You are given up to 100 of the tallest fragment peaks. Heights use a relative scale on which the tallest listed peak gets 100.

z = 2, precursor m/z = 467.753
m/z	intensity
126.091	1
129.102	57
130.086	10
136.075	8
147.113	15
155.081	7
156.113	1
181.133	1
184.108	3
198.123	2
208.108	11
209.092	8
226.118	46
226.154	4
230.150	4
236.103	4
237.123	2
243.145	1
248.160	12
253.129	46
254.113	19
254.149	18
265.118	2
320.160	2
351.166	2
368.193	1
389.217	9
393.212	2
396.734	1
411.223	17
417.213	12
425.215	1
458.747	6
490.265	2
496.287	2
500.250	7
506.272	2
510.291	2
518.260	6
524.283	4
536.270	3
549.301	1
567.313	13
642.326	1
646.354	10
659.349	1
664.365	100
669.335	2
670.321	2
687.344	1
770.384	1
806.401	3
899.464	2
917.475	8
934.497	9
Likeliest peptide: (fo)-NKPGVYTK
How sure: 0.90
Theoretical neutral mass: 933.4920 Da; Cleavages seen: 7 of 7; Observed mass: 933.491 Da; Order not shown by the fragments: none
Peak assignments:
- 129.102: y1-H2O
- 130.086: y1-NH3
- 136.075: imm. Y
- 147.113: y1
- 155.081: int PG
- 226.154: int KP
- 230.150: y2-H2O
- 237.123: int YT-CO
- 243.145: a2
- 248.160: y2
- 253.129: b2-H2O
- 254.113: b2-NH3
- 254.149: int PGV
- 265.118: int YT
- 320.160: int GVY
- 351.166: b3-NH3
- 368.193: b3
- 393.212: y3-H2O
- 396.734: y7(2+)
- 411.223: y3
- 417.213: int PGVY
- 425.215: b4
- 458.747: precursor-H2O(2+)
- 496.287: a5
- 506.272: b5-H2O
- 510.291: y4
- 518.260: int PGVYT
- 524.283: b5
- 549.301: y5-H2O
- 567.313: y5
- 646.354: y6-H2O
- 659.349: a6
- 664.365: y6
- 669.335: b6-H2O
- 670.321: b6-NH3
- 687.344: b6
- 770.384: b7-H2O
- 934.497: precursor

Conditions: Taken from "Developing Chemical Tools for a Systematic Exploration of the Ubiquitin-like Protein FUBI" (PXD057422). Material from Homo sapiens was analysed. Recorded for this sample: strain: HEK293T; material: cell lysate pulldown; extract: neutravidin affinity pulldown. Enzyme used for proteolysis: trypsin. Instrument for these spectra: Orbitrap Exploris 480. Fragments with a clear isotope pattern were recalculated as singly charged ions.